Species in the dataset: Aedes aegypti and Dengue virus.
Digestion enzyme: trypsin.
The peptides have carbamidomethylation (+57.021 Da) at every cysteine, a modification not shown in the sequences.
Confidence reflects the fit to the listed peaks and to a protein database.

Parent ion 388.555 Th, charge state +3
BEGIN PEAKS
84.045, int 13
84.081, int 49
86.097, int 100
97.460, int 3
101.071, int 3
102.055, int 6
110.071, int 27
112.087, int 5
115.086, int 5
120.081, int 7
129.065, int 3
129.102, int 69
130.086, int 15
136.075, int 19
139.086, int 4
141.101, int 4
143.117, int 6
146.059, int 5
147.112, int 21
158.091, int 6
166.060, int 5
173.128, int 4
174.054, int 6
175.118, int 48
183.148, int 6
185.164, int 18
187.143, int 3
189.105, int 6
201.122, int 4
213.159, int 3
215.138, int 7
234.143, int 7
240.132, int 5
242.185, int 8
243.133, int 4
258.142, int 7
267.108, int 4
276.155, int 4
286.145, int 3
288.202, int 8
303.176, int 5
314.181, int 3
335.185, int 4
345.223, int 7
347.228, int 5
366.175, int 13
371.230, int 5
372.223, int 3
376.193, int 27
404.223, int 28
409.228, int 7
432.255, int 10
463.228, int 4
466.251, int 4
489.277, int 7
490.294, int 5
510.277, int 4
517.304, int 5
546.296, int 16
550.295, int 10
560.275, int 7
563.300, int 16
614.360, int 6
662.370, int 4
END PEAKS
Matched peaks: 86.10 = imm L/I, 175.12 = y1, 404.22 = y3, 110.07 = imm H, 366.18 = b3, 84.05 = imm E-18, 550.30 = b5, 158.09 = y1-17, 614.36 = y5, 102.06 = imm E, 240.13 = b4^2+, 303.18 = y2, 112.09 = imm R-17, 517.30 = y4, 201.12 = a2, 101.07 = imm Q
Ranked matches: {"VEHIAPITQR": "99%"}
Modified residues: none | Elemental formula: C51H86N16O15 | Explained intensity: 39% | Backbone bonds with an ion: 7 of 9 | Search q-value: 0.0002 | Order taken from the database: V1-H3